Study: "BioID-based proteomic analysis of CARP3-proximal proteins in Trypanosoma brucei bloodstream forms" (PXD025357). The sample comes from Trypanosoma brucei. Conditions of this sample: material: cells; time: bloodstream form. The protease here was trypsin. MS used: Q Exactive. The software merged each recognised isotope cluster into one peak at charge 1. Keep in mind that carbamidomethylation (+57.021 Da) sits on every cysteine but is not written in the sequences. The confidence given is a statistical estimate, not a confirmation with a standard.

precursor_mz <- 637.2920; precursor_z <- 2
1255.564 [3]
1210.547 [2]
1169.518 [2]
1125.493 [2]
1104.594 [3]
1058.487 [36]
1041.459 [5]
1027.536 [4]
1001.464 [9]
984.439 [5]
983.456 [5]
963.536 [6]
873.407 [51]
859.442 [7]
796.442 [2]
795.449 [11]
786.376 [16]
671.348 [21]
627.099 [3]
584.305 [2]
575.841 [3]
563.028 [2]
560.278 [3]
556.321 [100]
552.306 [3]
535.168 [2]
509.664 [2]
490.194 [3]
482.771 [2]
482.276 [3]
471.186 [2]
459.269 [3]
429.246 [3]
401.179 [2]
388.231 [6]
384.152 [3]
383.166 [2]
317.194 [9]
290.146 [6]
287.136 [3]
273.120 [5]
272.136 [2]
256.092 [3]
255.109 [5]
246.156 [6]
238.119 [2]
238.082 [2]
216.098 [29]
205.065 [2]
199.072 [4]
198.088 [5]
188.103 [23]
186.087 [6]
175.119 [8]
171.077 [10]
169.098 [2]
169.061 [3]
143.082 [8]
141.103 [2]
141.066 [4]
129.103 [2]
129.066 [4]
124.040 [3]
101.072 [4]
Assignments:
101.072,Q immonium
141.103,internal PA-28
143.082,internal AA
169.098,internal PA
175.119,y(1)
186.087,internal GQ
188.103,a(2)
198.088,b(2)-18
199.072,b(2)-17
216.098,b(2)
246.156,y(2)
255.109,b(3)-18
256.092,b(3)-17
273.120,b(3)
287.136,internal TGQ
317.194,y(3)
383.166,b(4)-18
384.152,b(4)-17
388.231,y(4)
401.179,b(4)
459.269,y(5)
471.186,b(5)-17
556.321,y(6)
671.348,y(7)
786.376,y(8)
873.407,y(9)
983.456,y(10)-18
984.439,y(10)-17
1001.464,y(10)
1041.459,y(11)-17
1058.487,y(11)
Assignment: NTGQSDDPAAAAR
P(correct): 0.99
Mods: none | Molecular formula: C49H80N18O22 | Monoisotopic mass: 1272.5695 Da | Precursor error: -0.0 ppm | Backbone bonds with an ion: 11 of 12 | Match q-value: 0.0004 | Species: Trypanosoma brucei